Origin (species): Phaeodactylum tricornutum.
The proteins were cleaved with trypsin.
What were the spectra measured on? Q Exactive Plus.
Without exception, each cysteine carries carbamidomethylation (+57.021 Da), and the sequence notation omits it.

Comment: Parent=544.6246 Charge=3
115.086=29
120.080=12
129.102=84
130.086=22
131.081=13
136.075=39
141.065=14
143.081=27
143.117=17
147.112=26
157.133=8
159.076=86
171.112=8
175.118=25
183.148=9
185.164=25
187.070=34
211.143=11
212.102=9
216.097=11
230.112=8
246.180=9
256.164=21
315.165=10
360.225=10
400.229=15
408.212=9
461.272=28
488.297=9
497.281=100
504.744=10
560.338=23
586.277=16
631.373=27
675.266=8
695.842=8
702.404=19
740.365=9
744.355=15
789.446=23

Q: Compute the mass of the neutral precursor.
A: Computed: 1630.852 Da. Method: (m/z − 1.00728) × 3.

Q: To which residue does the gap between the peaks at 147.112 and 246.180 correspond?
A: Peak-to-peak difference 99.068; matches valine (V), residue mass 99.068.

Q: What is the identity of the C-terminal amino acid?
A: Lysine (K)

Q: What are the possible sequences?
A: DADDKKAVSAAVTNVK
Estimated probability: 99%

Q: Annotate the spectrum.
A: y1-H2O at 129.10; y1-NH3 at 130.09; y1 at 147.11; a2 at 159.08; b2 at 187.07; int. SAA-H2O at 212.10; int. SAA at 230.11; y2 at 246.18; int. VTN at 315.17; y3 at 360.23; y4 at 461.27; y5 at 560.34; y6 at 631.37; y7 at 702.40; b7 at 744.36; y8 at 789.45

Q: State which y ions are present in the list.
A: y1, y2, y3, y4, y5, y6, y7 and y8.

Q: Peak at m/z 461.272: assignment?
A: Ion y4 is the peak at m/z 461.272: the last 4 residues (TNVK), charge 1+.